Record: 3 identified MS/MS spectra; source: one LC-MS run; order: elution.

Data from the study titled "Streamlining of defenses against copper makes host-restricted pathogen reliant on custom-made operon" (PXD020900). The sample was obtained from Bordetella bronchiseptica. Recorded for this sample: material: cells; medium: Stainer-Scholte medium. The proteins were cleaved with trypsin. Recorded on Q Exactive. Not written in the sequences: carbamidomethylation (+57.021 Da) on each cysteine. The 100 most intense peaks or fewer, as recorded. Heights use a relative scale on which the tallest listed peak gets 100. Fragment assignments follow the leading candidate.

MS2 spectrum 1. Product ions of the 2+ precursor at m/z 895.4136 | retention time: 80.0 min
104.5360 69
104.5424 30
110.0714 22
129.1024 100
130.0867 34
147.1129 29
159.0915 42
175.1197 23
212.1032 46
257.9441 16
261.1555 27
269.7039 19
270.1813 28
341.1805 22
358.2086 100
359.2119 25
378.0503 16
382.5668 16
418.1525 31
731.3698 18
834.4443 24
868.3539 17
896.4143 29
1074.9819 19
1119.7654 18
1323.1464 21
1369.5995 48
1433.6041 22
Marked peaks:
  147.1129 y1 +K
  261.1555 y2 +N
  358.2086 y3 +P
  270.1813 b3 +GVI
  130.0867 y1-NH3
  341.1805 y3-NH3
  129.1024 a2
  212.1032 internal PN
  159.0915 W immonium
  359.2119 y3 isotope
Candidates, best first:
1. GVIWEGRDENM(ox)EPNK [0.90]
Modifications: oxidation on M11
Chemical formula: C75H116N22O27S
Source protein: Phosphate acetyl/butyryl transferase (L490_3445, A0ABR4RIZ7)

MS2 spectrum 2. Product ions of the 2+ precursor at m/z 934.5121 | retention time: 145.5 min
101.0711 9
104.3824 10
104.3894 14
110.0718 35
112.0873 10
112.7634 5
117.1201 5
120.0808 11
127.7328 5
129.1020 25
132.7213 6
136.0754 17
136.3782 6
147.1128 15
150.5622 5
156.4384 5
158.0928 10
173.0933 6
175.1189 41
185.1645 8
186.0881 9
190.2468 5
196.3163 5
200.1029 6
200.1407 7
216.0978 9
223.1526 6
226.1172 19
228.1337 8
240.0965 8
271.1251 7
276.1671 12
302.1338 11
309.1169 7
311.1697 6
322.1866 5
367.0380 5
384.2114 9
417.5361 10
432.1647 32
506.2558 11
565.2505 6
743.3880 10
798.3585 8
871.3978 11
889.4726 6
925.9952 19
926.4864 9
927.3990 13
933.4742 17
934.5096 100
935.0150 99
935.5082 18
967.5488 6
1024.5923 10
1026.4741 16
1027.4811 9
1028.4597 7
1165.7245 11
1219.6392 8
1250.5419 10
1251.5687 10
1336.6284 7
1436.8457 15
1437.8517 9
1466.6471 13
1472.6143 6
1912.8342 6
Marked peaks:
  175.1189 y1 +R
  1024.5923 y10
  1436.8457 y14
  432.1647 b3 +RCD
  743.3880 b6 +LVV
  158.0928 y1-NH3
  925.9952 precursor-NH3++
  934.5096 precursor++
  110.0718 H immonium
  112.0873 R-NH3 immonium
  935.0150 precursor++ isotope
  1437.8517 y14 isotope
Candidates, best first:
1. RCDLVVTGTHGLTGILR [0.90]
Modifications: only the fixed ones
Chemical formula: C79H138N26O24S
Source protein: Universal stress family protein (L490_4361, A0ABR4RLR1)

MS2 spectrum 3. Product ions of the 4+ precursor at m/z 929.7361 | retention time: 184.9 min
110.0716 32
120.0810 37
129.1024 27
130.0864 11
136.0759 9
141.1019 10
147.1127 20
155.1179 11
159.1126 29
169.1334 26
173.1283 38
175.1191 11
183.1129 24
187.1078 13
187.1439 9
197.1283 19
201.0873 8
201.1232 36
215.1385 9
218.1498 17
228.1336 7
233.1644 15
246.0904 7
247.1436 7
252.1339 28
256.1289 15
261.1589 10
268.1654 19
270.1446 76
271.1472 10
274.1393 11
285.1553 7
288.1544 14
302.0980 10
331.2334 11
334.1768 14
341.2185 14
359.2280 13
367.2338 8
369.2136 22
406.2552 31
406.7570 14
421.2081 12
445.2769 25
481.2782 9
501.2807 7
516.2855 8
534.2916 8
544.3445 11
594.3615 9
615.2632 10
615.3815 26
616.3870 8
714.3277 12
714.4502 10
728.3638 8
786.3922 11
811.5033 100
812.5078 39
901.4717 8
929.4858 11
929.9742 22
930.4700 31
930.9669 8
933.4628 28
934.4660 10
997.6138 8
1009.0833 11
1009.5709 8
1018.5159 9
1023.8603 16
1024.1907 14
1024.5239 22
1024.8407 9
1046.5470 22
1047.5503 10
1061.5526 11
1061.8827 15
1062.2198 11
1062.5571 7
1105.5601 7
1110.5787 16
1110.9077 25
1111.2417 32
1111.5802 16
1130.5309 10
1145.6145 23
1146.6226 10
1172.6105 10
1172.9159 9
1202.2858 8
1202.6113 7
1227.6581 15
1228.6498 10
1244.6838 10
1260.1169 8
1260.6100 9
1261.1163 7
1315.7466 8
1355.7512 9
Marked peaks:
  147.1127 y1 +K
  218.1498 y2 +A
  331.2334 y3 +L
  445.2769 y4 +N
  544.3445 y5 +V
  615.3815 y6 +A
  714.4502 y7 +V
  811.5033 y8 +P
  406.2552 y8++
  1227.6581 y12
  1355.7512 y13 +K
  1023.8603 y28+++
  1061.5526 y29+++ +I
  1110.5787 y30+++ +F
  1172.6105 y32+++ +SV
  901.4717 y33++++ +S
  201.1232 b2 +LS
  288.1544 b3 +S
  534.2916 b5 +VF
  129.1024 y1-H2O
  130.0864 y1-NH3
  183.1129 b2-H2O
  270.1446 b3-H2O
  369.2136 b4-H2O
  516.2855 b5-H2O
  173.1283 a2
  159.1126 internal SV-CO
  169.1334 internal PV-CO
  187.1078 internal SV
  187.1439 internal LT-CO
  197.1283 internal PV
  215.1385 internal LT
  228.1336 internal NL
  233.1644 internal FI-CO
  247.1436 internal VF
  256.1289 internal SSV-H2O
  261.1589 internal FI
  268.1654 internal PVA
  274.1393 internal SSV
  285.1553 internal AVN
  334.1768 internal SVF
  367.2338 internal VPVA
  421.2081 internal SSVF
  481.2782 internal PVAVN
  594.3615 internal PVAVNL
  110.0716 H immonium
  120.0810 F immonium
  271.1472 b3-H2O isotope
  406.7570 y8++ isotope
  616.3870 y6 isotope
  812.5078 y8 isotope
  1024.1907 y28+++ isotope
  1024.5239 y28+++ 2nd isotope
  1061.8827 y29+++ isotope
  1062.2198 y29+++ 2nd isotope
  1062.5571 y29+++ 3rd isotope
  1110.9077 y30+++ isotope
  1111.2417 y30+++ 2nd isotope
  1111.5802 y30+++ 3rd isotope
Candidates, best first:
1. LSSVFISNTNHEENQPVHLTLKDDSVPVAVNLAK [0.99]
Modifications: none
Chemical formula: C163H263N45O54
Source protein: Electron transfer flavoprotein-ubiquinone oxidoreductase (L490_3493, A0ABR4RJ61)